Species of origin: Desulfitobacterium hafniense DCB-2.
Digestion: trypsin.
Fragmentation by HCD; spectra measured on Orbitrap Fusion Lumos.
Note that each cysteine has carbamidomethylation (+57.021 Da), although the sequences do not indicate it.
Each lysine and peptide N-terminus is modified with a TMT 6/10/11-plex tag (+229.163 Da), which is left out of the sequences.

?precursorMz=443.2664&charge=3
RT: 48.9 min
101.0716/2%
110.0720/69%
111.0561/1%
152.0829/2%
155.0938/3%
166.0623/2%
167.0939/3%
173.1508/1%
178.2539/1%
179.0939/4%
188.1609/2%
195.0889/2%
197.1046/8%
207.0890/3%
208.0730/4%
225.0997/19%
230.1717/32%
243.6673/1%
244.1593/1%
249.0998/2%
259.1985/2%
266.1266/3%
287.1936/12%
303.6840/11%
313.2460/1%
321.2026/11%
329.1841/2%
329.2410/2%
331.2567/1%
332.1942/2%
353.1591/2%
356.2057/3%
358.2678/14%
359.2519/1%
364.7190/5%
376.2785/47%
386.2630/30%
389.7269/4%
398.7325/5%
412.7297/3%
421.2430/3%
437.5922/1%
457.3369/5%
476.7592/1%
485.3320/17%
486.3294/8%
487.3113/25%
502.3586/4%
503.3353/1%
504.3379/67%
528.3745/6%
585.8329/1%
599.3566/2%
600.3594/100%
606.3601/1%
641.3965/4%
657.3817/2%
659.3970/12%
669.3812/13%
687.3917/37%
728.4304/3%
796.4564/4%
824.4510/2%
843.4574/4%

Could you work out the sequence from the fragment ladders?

The neutral mass is 1326.777 Da for the 3+ precursor at m/z 443.2664.

From the C-terminus, the y series, with water plus one proton (19.018) as its origin:
y1 376.2785: +357.2607 = K(+229.16)
y2 504.3379: +128.0594 = Q
y3 641.3965: +137.0586 = H
y4 728.4304: +87.0339 = S
y5 843.4574: +115.0270 = D
Last y ion to MH+: 484.33 = a mass that would fit R + V, after taking off the terminal +229.16

b ions, from the N-terminus, starting at a proton (1.007):
b1 287.1936: +286.1863 = G with the terminal +229.16
b2 386.2630: +99.0694 = V
b3 485.3320: +99.0690 = V
b4 600.3594: +115.0274 = D
b5 687.3917: +87.0323 = S
b6 824.4510: +137.0593 = H
Going from the last b ion to the whole peptide (MH+ minus water): 485.32 = a mass that would fit K(+229.16) + Q

GVVDSHQK is the matched peptide, and its calculated mass is 1326.766 Da.

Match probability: 0.99
Matched peaks:
376.2785,y1
504.3379,y2
641.3965,y3
321.2026,y3^2+
728.4304,y4
364.7190,y4^2+
843.4574,y5
287.1936,b1
386.2630,b2
485.3320,b3
600.3594,b4
687.3917,b5
824.4510,b6
412.7297,b6^2+
476.7592,b7^2+
359.2519,y1-NH3
486.3294,y2-H2O
487.3113,y2-NH3
244.1593,y2-NH3^2+
356.2057,y4-NH3^2+
669.3812,b5-H2O
259.1985,a1
358.2678,a2
457.3369,a3
659.3970,a5
796.4564,a6
437.5922,parent-NH3^3+
197.1046,SH-CO internal
207.0890,SH-H2O internal
225.0997,SH internal
266.1266,HQ internal
353.1591,SHQ internal
101.0716,imm(Q)
110.0720,imm(H)
230.1717,whole tag